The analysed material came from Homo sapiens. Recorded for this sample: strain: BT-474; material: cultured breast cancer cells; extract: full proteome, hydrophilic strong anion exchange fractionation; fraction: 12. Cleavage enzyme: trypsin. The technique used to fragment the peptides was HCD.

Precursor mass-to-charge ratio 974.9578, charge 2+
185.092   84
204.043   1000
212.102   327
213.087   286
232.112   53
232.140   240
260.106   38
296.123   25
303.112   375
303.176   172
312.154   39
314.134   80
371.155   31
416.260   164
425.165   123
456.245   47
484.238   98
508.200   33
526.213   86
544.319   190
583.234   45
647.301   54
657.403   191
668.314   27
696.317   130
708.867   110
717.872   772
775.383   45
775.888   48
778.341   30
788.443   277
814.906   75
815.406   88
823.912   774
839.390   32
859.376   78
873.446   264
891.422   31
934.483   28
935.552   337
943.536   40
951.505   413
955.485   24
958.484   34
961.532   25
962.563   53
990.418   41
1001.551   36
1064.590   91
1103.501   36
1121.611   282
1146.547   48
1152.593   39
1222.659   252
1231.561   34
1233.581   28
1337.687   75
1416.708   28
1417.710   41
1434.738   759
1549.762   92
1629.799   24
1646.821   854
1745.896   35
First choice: (carb)-C(cam)VPDPDTGLYMLQLAGR
Estimated confidence: strong, 90%
Runners-up: -
Modifications: carbamylation on the N-terminus and carbamidomethylation on C1
Explained intensity: 84%
Bond coverage: 15 of 16
Protein: Epiplakin (EPPK1, P58107)
Neutral mass: 1947.901 Da
Fragment matches:
185.092   84 [int PD-CO]
204.043   1000 [b(1)]
212.102   327 [unknown]
213.087   286 [int PD]
232.112   53 [unknown]
232.140   240 [y(2)]
260.106   38 [unknown]
296.123   25 [int PDT-H2O]
303.112   375 [b(2)]
303.176   172 [y(3)]
312.154   39 [int VPD]
314.134   80 [int PDT]
371.155   31 [int PDTG]
416.260   164 [y(4)]
425.165   123 [int PDPD]
456.245   47 [unknown]
484.238   98 [int PDTGL]
508.200   33 [unknown]
526.213   86 [int PDPDT]
544.319   190 [y(5)]
583.234   45 [int PDPDTG]
647.301   54 [int PDTGLY]
657.403   191 [y(6)]
668.314   27 [unknown]
696.317   130 [unknown]
708.867   110 [y(13)-H2O(2+)]
717.872   772 [y(13)(2+)]
775.383   45 [y(14)(2+)]
775.888   48 [y(14)(2+) iso1]
778.341   30 [unknown]
788.443   277 [y(7)]
814.906   75 [y(15)-H2O(2+)]
815.406   88 [y(15)-NH3(2+)]
823.912   774 [y(15)(2+)]
839.390   32 [unknown]
859.376   78 [unknown]
873.446   264 [y(16)(2+)]
891.422   31 [unknown]
934.483   28 [y(8)-NH3]
935.552   337 [unknown]
943.536   40 [unknown]
951.505   413 [y(8)]
955.485   24 [unknown]
958.484   34 [unknown]
961.532   25 [unknown]
962.563   53 [unknown]
990.418   41 [unknown]
1001.551   36 [unknown]
1064.590   91 [y(9)]
1103.501   36 [unknown]
1121.611   282 [y(10)]
1146.547   48 [unknown]
1152.593   39 [unknown]
1222.659   252 [y(11)]
1231.561   34 [unknown]
1233.581   28 [unknown]
1337.687   75 [y(12)]
1416.708   28 [unknown]
1417.710   41 [y(13)-NH3]
1434.738   759 [y(13)]
1549.762   92 [y(14)]
1629.799   24 [y(15)-NH3]
1646.821   854 [y(15)]
1745.896   35 [y(16)]